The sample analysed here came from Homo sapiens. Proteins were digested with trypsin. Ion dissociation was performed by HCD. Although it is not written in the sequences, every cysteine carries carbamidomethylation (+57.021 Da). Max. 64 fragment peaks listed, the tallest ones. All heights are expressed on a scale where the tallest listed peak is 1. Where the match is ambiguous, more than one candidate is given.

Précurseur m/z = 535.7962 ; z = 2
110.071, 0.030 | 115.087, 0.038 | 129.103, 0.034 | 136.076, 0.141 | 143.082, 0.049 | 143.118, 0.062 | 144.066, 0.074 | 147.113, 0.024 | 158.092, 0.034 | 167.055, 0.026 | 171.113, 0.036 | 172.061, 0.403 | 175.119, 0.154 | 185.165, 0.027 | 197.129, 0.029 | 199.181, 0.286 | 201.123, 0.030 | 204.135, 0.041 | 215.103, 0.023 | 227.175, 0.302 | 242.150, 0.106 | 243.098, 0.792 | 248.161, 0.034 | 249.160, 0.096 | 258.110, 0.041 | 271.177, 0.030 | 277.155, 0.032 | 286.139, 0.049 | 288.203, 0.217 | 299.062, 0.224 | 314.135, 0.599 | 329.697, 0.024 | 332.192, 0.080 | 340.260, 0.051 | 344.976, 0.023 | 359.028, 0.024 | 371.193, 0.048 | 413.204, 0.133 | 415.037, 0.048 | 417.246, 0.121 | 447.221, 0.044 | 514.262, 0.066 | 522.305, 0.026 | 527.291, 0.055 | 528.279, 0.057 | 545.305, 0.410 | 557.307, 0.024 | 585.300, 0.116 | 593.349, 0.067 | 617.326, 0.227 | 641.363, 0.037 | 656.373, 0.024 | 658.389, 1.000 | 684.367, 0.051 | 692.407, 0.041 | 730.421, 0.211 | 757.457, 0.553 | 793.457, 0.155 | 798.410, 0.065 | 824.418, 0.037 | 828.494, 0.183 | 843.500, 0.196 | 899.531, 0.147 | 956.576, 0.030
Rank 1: [Acetyl]-EAAVLQEIR - almost certain
PTMs: acetylation on the N-terminus
Molecular formula: C46H79N13O16
Calculated mass: 1069.5768 Da
Explained intensity: 65%
Cleavages seen: 8 of 8
From protein: Interferon-inducible GTPase 5 (IRGC, Q6NXR0)
Location: 187-195
Residues whose order the peaks leave open: none
What each peak is:
ion	m/z
int(AA-CO)	115.09
int(AA)	143.08
int(AV-CO)	143.12
a1	144.07
y1-NH3	158.09
int(AV)	171.11
b1	172.06
y1	175.12
a2	215.10
int(LQ)	242.15
b2	243.10
int(QE)	258.11
y2-NH3	271.18
a3	286.14
y2	288.20
b3	314.14
y5 2+	329.70
int(LQE)	371.19
b4	413.20
y3	417.25
y4-H2O	527.29
y4-NH3	528.28
y4	545.31
y5-NH3	641.36
y5	658.39
y6	757.46
y7	828.49
y8	899.53